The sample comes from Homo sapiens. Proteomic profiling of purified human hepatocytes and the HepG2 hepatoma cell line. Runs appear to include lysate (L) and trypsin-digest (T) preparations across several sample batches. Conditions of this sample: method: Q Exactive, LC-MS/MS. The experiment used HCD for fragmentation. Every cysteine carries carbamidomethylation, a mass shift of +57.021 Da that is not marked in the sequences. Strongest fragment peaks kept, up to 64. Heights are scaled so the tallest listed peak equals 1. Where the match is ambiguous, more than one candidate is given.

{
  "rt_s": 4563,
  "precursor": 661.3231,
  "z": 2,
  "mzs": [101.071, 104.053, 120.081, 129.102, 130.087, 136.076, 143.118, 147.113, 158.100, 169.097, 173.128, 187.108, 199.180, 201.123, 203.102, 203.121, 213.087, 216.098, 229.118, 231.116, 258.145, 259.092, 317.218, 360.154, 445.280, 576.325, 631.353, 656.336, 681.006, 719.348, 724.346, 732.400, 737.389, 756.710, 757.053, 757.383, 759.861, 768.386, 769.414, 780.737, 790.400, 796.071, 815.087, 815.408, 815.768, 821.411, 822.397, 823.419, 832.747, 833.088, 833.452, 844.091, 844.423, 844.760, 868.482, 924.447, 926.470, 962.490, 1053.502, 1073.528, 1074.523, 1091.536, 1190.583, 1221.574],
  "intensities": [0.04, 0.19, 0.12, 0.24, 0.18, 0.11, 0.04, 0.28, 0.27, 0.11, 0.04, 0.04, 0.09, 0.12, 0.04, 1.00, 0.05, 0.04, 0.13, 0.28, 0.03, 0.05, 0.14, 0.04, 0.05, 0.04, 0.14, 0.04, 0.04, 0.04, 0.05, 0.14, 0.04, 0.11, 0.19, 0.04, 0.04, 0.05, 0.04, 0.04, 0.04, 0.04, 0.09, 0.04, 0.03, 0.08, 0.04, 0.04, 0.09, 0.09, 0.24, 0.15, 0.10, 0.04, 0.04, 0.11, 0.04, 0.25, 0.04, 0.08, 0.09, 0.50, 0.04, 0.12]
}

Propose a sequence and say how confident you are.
{"MVEETTWQGLK": "90%"}

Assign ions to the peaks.
101.071 -> Q immonium, 104.053 -> M immonium, 129.102 -> y1-18, 130.087 -> y1-17, 147.113 -> y1, 201.123 -> internal-VE-28, 203.102 -> internal-TT, 203.121 -> a2, 229.118 -> internal-VE, 231.116 -> b2, 259.092 -> internal-EE, 317.218 -> y3, 360.154 -> b3, 445.280 -> y4, 631.353 -> y5, 732.400 -> y6, 833.452 -> y7, 962.490 -> y8, 1073.528 -> y9-18, 1074.523 -> y9-17, 1091.536 -> y9, 1190.583 -> y10

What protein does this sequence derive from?
Very long-chain specific acyl-CoA dehydrogenase, mitochondrial (ACADVL, P49748), residues 127 to 137.